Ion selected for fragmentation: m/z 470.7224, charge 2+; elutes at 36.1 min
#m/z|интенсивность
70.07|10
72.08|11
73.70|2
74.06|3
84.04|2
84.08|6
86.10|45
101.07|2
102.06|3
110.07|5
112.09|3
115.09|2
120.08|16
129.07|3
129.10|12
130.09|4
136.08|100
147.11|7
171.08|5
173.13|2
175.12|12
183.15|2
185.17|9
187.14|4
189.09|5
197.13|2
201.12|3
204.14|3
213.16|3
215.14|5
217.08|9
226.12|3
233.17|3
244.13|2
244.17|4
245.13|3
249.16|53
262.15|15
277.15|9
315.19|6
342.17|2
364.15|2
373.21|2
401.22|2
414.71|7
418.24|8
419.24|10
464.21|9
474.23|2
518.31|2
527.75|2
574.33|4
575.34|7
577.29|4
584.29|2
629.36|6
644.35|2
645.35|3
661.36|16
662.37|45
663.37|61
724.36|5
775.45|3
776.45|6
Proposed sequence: TDFISDSR
Probability: 0.55
Measured neutral mass: 939.430 Da
Peak labels: 86.10 = Imm-L/I, 120.08 = Imm-F, 262.15 = y2, 175.12 = y1, 464.21 = y4, 217.08 = b2, 189.09 = a2, 724.36 = y6, 74.06 = a1, 245.13 = y2-NH3, 112.09 = Imm-R-NH3, 364.15 = b3

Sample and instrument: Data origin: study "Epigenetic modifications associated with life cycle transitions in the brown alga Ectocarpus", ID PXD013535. The sample was sourced from Ectocarpus siliculosus. Sample details: strain: Ec32; material: histones from isolated nuclei; extract: acid-extracted histones, SDS-PAGE gel band, protease digest. The digest was prepared with trypsin. Instrument and fragmentation method: Q Exactive HF-X, HCD.